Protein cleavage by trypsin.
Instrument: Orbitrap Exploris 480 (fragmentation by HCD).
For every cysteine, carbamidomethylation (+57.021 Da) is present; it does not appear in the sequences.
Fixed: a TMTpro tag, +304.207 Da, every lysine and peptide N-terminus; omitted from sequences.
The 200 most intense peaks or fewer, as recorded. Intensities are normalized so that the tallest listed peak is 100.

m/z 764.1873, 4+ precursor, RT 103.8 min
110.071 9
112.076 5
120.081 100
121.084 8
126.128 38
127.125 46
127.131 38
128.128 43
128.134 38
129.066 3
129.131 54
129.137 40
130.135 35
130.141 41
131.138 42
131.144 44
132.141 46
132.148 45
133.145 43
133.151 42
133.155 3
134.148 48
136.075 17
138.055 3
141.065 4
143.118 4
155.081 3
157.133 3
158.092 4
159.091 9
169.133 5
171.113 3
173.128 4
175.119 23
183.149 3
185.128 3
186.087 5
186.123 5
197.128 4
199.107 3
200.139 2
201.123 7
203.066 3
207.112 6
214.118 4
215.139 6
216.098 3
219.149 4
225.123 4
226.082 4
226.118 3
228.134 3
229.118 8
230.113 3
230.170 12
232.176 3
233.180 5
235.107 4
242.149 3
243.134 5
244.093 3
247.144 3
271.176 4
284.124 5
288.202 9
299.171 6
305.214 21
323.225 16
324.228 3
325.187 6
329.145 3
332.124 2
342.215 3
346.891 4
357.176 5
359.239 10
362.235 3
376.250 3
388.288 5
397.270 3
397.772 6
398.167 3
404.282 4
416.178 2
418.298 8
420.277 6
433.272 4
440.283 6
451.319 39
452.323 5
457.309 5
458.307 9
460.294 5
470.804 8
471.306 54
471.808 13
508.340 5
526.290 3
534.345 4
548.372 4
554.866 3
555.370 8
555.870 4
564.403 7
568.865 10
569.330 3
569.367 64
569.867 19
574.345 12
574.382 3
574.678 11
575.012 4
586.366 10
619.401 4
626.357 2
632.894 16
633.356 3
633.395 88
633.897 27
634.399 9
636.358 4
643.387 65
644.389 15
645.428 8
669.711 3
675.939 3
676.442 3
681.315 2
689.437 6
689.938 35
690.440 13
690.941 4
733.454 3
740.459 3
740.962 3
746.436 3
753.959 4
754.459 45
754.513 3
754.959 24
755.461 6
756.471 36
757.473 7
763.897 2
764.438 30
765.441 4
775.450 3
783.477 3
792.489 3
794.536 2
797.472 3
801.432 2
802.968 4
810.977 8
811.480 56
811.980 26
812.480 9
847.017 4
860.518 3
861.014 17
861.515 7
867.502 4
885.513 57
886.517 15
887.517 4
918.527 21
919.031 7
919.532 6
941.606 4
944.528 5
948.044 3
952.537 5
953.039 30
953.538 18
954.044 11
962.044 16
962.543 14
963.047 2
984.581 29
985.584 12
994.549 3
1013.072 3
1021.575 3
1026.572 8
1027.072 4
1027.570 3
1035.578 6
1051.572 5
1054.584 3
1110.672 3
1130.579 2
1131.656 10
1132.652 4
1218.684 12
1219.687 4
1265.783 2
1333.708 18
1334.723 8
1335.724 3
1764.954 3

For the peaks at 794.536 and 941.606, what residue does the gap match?
The gap amounts to 147.070; the matching residue is phenylalanine (F) at residue mass 147.068.

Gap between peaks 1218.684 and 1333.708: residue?
Observed difference: 115.024. Matching residue: aspartate (D). Residue mass: 115.027.

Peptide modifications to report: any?
No, there is none to report.

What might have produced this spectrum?
* GKFPVQLENVDSFVELGQVALR	99%

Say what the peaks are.
120.081: F immonium
633.395: b6^2+
643.387: y6
569.367: b5^2+
885.513: y8
811.480: b9^2+
129.131: reporter
471.306: b3^2+
134.148: reporter
127.125: reporter
132.141: reporter
132.148: reporter
754.459: b8^2+
131.144: reporter
128.128: reporter
133.145: reporter
133.151: reporter
131.138: reporter
130.141: reporter
129.137: reporter
126.128: reporter
128.134: reporter
127.131: reporter
756.471: y7
689.938: b7^2+
130.135: reporter
953.039: b12-H2O^2+
984.581: y9
633.897: b6^2+ isotope
811.980: b9^2+ isotope
754.959: b8^2+ isotope
175.119: y1
305.214: whole tag
918.527: b11^2+
569.867: b5^2+ isotope
1333.708: y12
953.538: b12-H2O^2+ isotope
861.014: b10^2+
962.044: b12^2+
644.389: y6 isotope
886.517: y8 isotope
962.543: b12^2+ isotope
690.440: b7^2+ isotope
471.808: b3^2+ isotope
985.584: y9 isotope
1218.684: y11
954.044: b12-H2O^2+ 2nd isotope
359.239: y3
1131.656: y10
586.366: y5
288.202: y2
812.480: b9^2+ 2nd isotope
634.399: b6^2+ 2nd isotope
458.307: y4
121.084: F immonium isotope
1026.572: b13-H2O^2+
229.118: internal VE
201.123: internal VE-CO
861.515: b10^2+ isotope
919.031: b11^2+ isotope
757.473: y7 isotope
215.139: internal LE-CO
397.772: b2^2+
755.461: b8^2+ 2nd isotope
207.112: internal SF-CO
325.187: internal PVQ
299.171: internal LGQ
1035.578: b13^2+
919.532: b11^2+ 2nd isotope
186.087: internal GQ
357.176: internal LEN
186.123: internal NV-CO
243.134: internal LE
169.133: internal PV-CO
197.128: internal PV
941.606: b3
690.941: b7^2+ 2nd isotope
219.149: internal FV-CO
887.517: y8 2nd isotope
1132.652: y10 isotope
214.118: internal NV
1219.687: y11 isotope
867.502: y8-H2O
802.968: b9-NH3^2+
143.118: internal LG-CO
1027.072: b13-H2O^2+ isotope
226.082: internal EN-H2O
158.092: y1-NH3
225.123: internal LE-H2O
235.107: internal SF
271.176: y2-NH3
1027.570: b13-H2O^2+ 2nd isotope
133.155: reporter
329.145: internal NVD
171.113: internal LG
242.149: internal QL
157.133: internal AL-CO
228.134: internal VQ
203.066: internal DS
362.235: b1
185.128: internal AL
342.215: y3-NH3
216.098: internal EN-CO
247.144: internal FV
244.093: internal EN
963.047: b12^2+ 2nd isotope
1265.783: b6
794.536: b2
416.178: internal NVDS
626.357: y6-NH3
200.139: internal VQ-CO

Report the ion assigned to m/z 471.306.
m/z 471.306 is labelled b3^2+, which refers to the first 3 residues (GKF), charge 2+.